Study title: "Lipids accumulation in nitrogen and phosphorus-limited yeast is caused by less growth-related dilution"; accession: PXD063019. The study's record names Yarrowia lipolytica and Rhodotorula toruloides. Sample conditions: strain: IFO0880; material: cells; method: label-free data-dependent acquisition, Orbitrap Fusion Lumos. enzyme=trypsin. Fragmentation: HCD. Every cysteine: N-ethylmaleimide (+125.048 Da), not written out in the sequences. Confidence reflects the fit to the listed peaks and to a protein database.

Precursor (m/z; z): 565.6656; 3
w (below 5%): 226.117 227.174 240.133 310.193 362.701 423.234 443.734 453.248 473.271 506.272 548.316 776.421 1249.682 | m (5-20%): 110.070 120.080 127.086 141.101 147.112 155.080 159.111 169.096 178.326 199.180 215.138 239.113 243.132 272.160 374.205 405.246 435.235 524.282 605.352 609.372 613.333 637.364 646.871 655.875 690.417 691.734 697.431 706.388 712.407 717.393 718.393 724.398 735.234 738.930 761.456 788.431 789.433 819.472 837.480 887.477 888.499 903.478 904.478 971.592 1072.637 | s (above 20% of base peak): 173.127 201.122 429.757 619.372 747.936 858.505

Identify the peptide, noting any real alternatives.
SLAITHTIPAAPYLVK 0.99

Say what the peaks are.
110.07 imm. H | 141.10 internal PA-CO | 147.11 y1 | 169.10 internal PA | 173.13 a2 | 201.12 b2 | 215.14 internal IT | 239.11 internal TH | 240.13 internal PAA | 272.16 b3 | 310.19 y5^2 | 362.70 b7^2 | 374.21 internal PYL | 423.23 internal AITH | 429.76 y8^2 | 473.27 internal PYLV | 605.35 y11^2 | 613.33 internal PAAPYL | 646.87 y12-H2O^2 | 655.88 y12^2 | 690.42 y6 | 706.39 b7-H2O | 724.40 b7 | 738.93 y14-H2O^2 | 747.94 y14^2 | 761.46 y7 | 819.47 b8-H2O | 837.48 b8 | 858.51 y8 | 971.59 y9 | 1072.64 y10

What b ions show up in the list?
b2, b3, b7 and b8.

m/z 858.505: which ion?
m/z 858.505 represents y8, namely the last 8 residues (PAAPYLVK), charge 1+.

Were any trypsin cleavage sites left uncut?
Zero.

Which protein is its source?
Clu domain-containing protein (FGENESH: predicted gene_2.689, A0A0K3C7H3, Rhodotorula toruloides), residues 429 to 444; the same sequence is also encoded elsewhere (other genes: 2).